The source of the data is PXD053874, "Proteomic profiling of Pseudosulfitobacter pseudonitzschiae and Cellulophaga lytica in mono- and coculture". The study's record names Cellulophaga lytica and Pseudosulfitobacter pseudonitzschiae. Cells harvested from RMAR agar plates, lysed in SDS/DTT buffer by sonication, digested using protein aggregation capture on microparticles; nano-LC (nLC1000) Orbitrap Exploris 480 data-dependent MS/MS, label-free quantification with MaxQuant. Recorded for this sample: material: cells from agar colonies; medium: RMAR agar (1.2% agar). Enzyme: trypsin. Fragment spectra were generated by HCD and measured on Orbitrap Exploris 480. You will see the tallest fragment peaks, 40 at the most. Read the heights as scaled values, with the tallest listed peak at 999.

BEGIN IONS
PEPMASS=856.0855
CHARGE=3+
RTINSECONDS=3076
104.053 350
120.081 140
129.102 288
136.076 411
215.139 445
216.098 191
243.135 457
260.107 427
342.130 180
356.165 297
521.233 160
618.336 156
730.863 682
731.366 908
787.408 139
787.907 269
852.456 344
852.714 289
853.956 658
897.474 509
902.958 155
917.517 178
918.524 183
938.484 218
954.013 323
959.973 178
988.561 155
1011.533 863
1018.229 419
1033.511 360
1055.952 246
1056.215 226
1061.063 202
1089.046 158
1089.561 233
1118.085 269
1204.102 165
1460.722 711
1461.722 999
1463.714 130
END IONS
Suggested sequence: ELMQFNTEIPEDMASVIEKWR
Est. probability: 90%
Other possibilities: none close
Mods: none
Chemical formula: C113H176N28O36S2
Monoisotopic mass: 2565.2243 Da
Bonds covered: 6 of 20
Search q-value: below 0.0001
Protein match: Pseudouridine synthase (Celly_0563, F0RAK5)
Protein positions: 315-335
Taxon: Cellulophaga lytica
Measured neutral mass: 2565.235 Da
Order not fixed by the main ion series: E1-L2, M3-E8, P10-M13, S15-I17, E18-R21
Identified fragments:
104.053  M immonium
120.081  F immonium
215.139  a2+
243.135  b2+
342.130  PED internal
356.165  b3-H2O+
618.336  y4+
730.863  y12++
731.366  y12++ isotope
787.408  y13++
917.517  y7+
918.524  y7+ isotope
988.561  y8+
1460.722  y12+
1461.722  y12+ isotope